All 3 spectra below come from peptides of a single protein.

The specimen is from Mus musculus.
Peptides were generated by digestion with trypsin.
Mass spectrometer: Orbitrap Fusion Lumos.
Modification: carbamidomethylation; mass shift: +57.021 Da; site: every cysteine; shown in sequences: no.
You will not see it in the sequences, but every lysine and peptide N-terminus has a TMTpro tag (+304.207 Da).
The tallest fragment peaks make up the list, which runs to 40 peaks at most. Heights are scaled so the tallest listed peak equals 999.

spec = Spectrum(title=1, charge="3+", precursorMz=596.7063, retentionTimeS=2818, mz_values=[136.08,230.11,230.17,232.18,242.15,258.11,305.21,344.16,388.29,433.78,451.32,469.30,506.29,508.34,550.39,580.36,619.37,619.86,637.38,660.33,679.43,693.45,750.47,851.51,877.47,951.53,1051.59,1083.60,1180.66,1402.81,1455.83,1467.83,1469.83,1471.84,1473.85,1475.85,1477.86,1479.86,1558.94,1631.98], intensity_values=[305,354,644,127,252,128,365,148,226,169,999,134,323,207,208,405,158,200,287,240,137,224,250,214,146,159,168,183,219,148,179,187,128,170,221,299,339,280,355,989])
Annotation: 451.32 -> y1 +K | 550.39 -> y2 +V | 679.43 -> y3 +E | 851.51 -> y5 +AT | 1051.59 -> y7 +EA | 433.78 -> b2++ +KE | 469.30 -> b3++ +A | 619.86 -> b6++ +ATE | 305.21 -> cleaved tag
Top hit: KEAATEVK
ID confidence: 98%

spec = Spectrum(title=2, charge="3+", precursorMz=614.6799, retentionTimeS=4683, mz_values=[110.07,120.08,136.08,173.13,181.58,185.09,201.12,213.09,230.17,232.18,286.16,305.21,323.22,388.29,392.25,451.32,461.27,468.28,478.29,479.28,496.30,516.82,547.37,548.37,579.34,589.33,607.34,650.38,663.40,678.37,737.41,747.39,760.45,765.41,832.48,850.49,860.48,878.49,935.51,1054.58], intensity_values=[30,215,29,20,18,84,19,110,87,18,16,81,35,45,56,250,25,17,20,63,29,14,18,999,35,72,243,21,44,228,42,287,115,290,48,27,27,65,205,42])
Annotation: 451.32 -> y1 +K | 548.37 -> y2 +P | 663.40 -> y3 +D | 760.45 -> y4 +P | 392.25 -> b1 +S | 479.28 -> b2 +S | 607.34 -> b3 +Q | 678.37 -> b4 +A | 765.41 -> b5 +S | 878.49 -> b6 +L | 935.51 -> b7 +G | 461.27 -> b2-H2O | 589.33 -> b3-H2O | 747.39 -> b5-H2O | 860.48 -> b6-H2O | 579.34 -> a3 | 650.38 -> a4 | 737.41 -> a5 | 850.49 -> a6 | 173.13 -> internal-SL-CO | 185.09 -> internal-PD-CO | 201.12 -> internal-SL | 213.09 -> internal-PD | 120.08 -> immonium F | 305.21 -> cleaved tag
Top hit: SSQASLGFPDPK
ID confidence: 99%

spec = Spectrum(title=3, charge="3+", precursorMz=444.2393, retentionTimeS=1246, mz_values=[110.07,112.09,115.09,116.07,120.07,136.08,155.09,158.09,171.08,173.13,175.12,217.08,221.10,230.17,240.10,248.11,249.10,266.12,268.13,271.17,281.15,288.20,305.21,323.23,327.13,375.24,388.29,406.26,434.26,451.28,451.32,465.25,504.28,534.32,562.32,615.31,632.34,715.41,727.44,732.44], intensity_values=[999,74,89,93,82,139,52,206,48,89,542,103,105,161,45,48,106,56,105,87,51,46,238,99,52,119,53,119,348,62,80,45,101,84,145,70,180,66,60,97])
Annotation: 175.12 -> y1 +R | 288.20 -> y2 +L | 375.24 -> y3 +S | 504.28 -> y4 +E | 632.34 -> y5 +Q | 434.26 -> b1 +E | 562.32 -> b2 +Q | 158.09 -> y1-NH3 | 615.31 -> y5-NH3 | 406.26 -> a1 | 534.32 -> a2 | 217.08 -> internal-ES | 266.12 -> internal-QH | 110.07 -> immonium H | 112.09 -> immonium R-NH3 | 305.21 -> cleaved tag
Top hit: EQHQESLR
ID confidence: 99%

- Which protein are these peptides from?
  Nestin (Nes, Q6P5H2).